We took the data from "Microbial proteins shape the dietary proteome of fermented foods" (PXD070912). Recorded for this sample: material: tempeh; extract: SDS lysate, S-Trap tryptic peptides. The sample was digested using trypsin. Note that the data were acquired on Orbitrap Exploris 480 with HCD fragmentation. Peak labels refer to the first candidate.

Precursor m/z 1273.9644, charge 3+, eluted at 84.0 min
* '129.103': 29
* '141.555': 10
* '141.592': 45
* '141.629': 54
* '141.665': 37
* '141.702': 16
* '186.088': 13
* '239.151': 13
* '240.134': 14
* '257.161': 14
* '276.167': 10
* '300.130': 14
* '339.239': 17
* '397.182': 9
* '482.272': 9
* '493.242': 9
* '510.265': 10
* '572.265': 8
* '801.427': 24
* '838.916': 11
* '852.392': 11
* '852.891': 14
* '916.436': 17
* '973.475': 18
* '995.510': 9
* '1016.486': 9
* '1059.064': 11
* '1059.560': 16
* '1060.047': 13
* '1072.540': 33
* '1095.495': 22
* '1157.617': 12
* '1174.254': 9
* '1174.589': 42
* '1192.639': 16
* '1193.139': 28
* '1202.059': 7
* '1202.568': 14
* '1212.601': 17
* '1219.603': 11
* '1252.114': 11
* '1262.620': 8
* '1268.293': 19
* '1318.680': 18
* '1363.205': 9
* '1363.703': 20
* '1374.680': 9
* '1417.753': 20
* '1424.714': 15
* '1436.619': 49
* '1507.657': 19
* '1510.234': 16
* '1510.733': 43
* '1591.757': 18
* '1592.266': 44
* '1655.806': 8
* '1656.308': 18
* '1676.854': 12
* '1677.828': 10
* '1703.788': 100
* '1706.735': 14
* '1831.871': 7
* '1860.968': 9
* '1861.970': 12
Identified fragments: 276.167 y2 +TR; 1095.495 y10; 1436.619 y13 +PED; 1507.657 y14 +A; 1703.788 y16 +PV; 852.392 y16(2+); 1831.871 y17 +K; 916.436 y17(2+); 1202.059 y23(2+); 1374.680 y26(2+) +FVV; 1510.234 y29(2+) +GDV; 1591.757 y30(2+) +Y; 1655.806 y31(2+) +K; 1174.254 y33(3+) +PI; 186.088 b2 +GQ; 300.130 b3 +N; 397.182 b4 +P; 510.265 b5 +I; 801.427 b7 +KY; 973.475 b9 +GD; 1072.540 b10 +V; 1219.603 b11 +F; 1318.680 b12 +V; 1417.753 b13 +V; 1676.854 b16 +SGD; 838.916 b16(2+); 1860.968 b18 +LA; 1059.064 b20(2+) +QK; 1192.639 b23(2+) +PVA; 1363.205 b26(2+) +PED; 493.242 b5-NH3; 1202.568 b11-NH3; 482.272 a5; 1268.293 prec-NH3(3+); 257.161 internal-QK; 339.239 internal-PIK; 852.891 y16(2+) 13C; 1059.560 b20(2+) 13C; 1193.139 b23(2+) 13C; 1363.703 b26(2+) 13C; 1510.733 y29(2+) 13C; 1592.266 y30(2+) 13C; 1656.308 y31(2+) 13C; 1861.970 b18 13C
Assignment: GQNPIKYGDVFVVSGDLAQKPVAPEDAAMMQSAETR, confident, 99%
PTMs: none; Formula: C165H263N45O55S2; Share of listed intensity explained: 68%; Backbone bonds with an ion: 19 of 35; Neutral mass: 3818.871 Da